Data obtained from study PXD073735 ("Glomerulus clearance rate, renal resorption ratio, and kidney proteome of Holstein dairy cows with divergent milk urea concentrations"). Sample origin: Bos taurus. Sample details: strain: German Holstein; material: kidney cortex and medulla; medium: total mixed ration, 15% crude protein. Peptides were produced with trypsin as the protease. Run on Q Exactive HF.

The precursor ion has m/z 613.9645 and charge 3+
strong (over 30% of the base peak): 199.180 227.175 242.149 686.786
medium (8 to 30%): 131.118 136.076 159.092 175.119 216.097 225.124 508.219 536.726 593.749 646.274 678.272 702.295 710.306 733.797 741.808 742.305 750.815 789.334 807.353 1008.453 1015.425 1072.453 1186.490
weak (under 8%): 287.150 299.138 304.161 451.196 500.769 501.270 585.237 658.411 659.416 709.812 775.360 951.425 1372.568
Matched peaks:
m/z 175.119: y1 +R
m/z 304.161: y2 +E
m/z 451.196: y3 +M(ox)
m/z 702.295: y5 +NH
m/z 789.334: y6 +S
m/z 1015.425: y8 +PE
m/z 508.219: y8++
m/z 1072.453: y9 +G
m/z 536.726: y9++
m/z 1186.490: y10 +N
m/z 593.749: y10++
m/z 1372.568: y11 +W
m/z 686.786: y11++
m/z 750.815: y12++ +Q
m/z 807.353: y13++ +I
m/z 227.175: b2 +LI
m/z 951.425: y8-CH4SO
m/z 1008.453: y9-CH4SO
m/z 585.237: y10-NH3++
m/z 678.272: y11-NH3++
m/z 741.808: y12-H2O++
m/z 742.305: y12-NH3++
m/z 775.360: y13-CH4SO++
m/z 199.180: a2
m/z 242.149: int IQ
m/z 159.092: immonium W
Leading candidate: LIIQWNGPESNHM(ox)ER, firm
Modifications: oxidation on M13 | Molecular formula: C79H122N24O25S | Precursor error: -0.9 ppm | Intensity explained: 79% | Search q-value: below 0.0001 | Protein's organism: Bos taurus | Order taken from the database: P8-E9, N11-H12